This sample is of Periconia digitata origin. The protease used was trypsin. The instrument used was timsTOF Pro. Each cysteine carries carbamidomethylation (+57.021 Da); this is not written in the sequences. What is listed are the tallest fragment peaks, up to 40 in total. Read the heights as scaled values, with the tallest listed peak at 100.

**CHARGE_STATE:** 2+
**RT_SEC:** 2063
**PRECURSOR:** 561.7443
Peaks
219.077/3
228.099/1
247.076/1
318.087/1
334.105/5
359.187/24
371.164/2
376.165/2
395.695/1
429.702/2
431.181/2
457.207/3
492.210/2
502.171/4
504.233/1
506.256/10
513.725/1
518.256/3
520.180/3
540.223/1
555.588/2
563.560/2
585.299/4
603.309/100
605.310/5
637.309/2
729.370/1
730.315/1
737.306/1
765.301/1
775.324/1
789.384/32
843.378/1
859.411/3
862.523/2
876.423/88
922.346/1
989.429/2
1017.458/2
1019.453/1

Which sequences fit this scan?
#1 DMSWPFPDK | 99%

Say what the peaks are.
359.187 = y3; 506.256 = y4; 603.309 = y5; 789.384 = y6; 876.423 = y7; 504.233 = y8++; 247.076 = b2; 334.105 = b3; 520.180 = b4; 585.299 = y5-H2O; 859.411 = y7-NH3; 429.702 = y7-H2O++; 989.429 = y8-H2O; 502.171 = b4-H2O; 219.077 = a2; 457.207 = int(PFPD)

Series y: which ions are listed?
y3, y4, y5, y6, y7 and y8.

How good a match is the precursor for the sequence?
Since the calculated m/z is 561.7499, the error works out to -9.9 ppm.

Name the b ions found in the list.
b2, b3 and b4.

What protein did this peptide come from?
Tetraspanin Tsp3 (PDIGIT_LOCUS1056, A0A9W4U2K4), residues 149 to 157.